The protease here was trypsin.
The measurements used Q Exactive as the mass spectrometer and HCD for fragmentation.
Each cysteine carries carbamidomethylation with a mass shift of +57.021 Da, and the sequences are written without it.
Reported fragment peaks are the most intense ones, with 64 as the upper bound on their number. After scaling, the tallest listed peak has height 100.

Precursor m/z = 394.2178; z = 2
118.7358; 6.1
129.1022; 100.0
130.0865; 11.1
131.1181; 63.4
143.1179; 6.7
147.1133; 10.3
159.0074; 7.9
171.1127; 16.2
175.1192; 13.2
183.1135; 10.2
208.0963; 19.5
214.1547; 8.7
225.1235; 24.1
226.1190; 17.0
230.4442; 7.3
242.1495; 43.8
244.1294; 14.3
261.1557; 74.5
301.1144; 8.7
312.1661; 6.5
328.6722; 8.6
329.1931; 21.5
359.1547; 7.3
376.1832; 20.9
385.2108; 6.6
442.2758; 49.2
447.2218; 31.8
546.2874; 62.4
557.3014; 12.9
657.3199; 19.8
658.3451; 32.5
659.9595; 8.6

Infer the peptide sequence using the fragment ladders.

The precursor's neutral mass is 786.421 Da, given m/z 394.2178 and charge 2+.

y ladder, read from the C-terminal end, beginning with water plus a proton (19.018):
y1 147.1133: +128.0955 = K
y2 261.1557: +114.0424 = N
y3 376.1832: +115.0275 = D
y4 447.2218: +71.0386 = A
y5 546.2874: +99.0656 = V
From the end of the y ladder to the whole peptide (MH+): 241.14 = a gap that could be L/I + Q

Reading, N- to C-terminus: <241.14>VADNK (unresolved stretches are given as masses).

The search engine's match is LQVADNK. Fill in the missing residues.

- LQ: calculated 241.143, observed 241.14
Total: 786.424 Da calculated, 786.421 Da from the precursor.

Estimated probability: 99%
Annotated peaks: y1 (147.1133) | y2 (261.1557) | y3 (376.1832) | y4 (447.2218) | y5 (546.2874) | b2 (242.1495) | y1-H2O (129.1022) | y1-NH3 (130.0865) | y2-NH3 (244.1294) | y3-NH3 (359.1547) | y6-NH3 (657.3199) | y6-H2O++ (328.6722) | b2-NH3 (225.1235) | a2 (214.1547) | prec-H2O++ (385.2108) | int. VA-CO (143.1179) | int. VA (171.1127) | int. ADN (301.1144)